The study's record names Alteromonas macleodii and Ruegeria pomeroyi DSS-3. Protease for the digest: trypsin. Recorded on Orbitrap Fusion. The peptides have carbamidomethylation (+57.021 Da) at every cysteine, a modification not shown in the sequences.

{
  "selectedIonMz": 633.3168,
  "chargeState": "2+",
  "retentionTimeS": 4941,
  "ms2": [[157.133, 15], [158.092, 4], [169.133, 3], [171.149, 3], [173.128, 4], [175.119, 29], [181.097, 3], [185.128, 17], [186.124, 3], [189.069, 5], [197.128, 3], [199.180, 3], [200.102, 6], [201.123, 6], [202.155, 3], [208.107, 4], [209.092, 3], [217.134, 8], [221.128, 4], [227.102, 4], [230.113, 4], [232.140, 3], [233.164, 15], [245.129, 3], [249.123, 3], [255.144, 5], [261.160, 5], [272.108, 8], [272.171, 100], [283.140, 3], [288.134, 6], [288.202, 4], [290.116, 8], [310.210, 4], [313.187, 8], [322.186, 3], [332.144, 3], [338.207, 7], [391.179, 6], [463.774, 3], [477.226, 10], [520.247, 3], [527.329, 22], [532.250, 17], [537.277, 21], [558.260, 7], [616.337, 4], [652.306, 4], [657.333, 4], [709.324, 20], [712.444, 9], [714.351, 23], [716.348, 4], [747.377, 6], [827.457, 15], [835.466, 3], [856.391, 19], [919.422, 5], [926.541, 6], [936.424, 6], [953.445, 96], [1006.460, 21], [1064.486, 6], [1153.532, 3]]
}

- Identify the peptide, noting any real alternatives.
  1) LAQPFGDNTFR (prob. 99%)

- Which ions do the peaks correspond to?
  175.119 y1
322.186 y2
537.277 y4
652.306 y5
709.324 y6
856.391 y7
953.445 y8
477.226 y8^2
185.128 b2
313.187 b3
158.092 y1-NH3
520.247 y4-NH3
936.424 y8-NH3
1064.486 y9-NH3
532.250 y9-H2O^2
157.133 a2
200.102 int AQ
217.134 int PF-CO
221.128 int TF-CO
245.129 int PF
249.123 int TF
Looks chimeric with: LFSGDMAQEIR [z=2] - b2 261.160, y2 288.202, y5 616.337, y6 747.377, y8 919.422, y9 1006.460, y10 1153.532